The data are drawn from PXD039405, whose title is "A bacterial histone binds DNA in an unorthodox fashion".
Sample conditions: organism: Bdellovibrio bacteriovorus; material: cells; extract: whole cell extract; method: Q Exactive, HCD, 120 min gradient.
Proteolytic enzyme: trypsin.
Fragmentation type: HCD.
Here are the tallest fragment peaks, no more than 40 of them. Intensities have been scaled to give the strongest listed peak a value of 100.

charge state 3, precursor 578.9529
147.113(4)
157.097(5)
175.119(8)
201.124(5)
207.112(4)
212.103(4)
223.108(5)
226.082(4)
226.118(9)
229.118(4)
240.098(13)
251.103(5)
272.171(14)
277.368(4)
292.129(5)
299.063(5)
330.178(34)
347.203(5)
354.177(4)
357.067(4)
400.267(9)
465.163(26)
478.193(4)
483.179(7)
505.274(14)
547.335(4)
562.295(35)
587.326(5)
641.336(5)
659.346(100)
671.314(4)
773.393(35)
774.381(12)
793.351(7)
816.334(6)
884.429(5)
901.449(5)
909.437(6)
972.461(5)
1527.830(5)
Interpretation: GSVGAIDAYQNPGSATAR
Conf.: 90%
Not ruled out: n/a
PTMs: none | Calculated mass: 1733.8333 Da | Matched intensity: 64% | Bond coverage: 7 of 17 | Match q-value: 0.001 | Source protein: PilQ (pilQ, D3K484) | Organism: Bdellovibrio bacteriovorus | Residues whose order the peaks leave open: G1-Y9, S14-A15, T16-A17
Annotation:
- 157.097: internal-VG
- 175.119: y1+
- 201.124: internal-ID-CO
- 212.103: internal-NP
- 226.118: b3-H2O+
- 229.118: internal-ID
- 292.129: internal-YQ
- 330.178: y7++
- 347.203: y3+
- 354.177: b5-H2O+
- 478.193: internal-DAYQ
- 505.274: y5+
- 562.295: y6+
- 641.336: y7-H2O+
- 659.346: y7+
- 773.393: y8+
- 884.429: y9-NH3+
- 901.449: y9+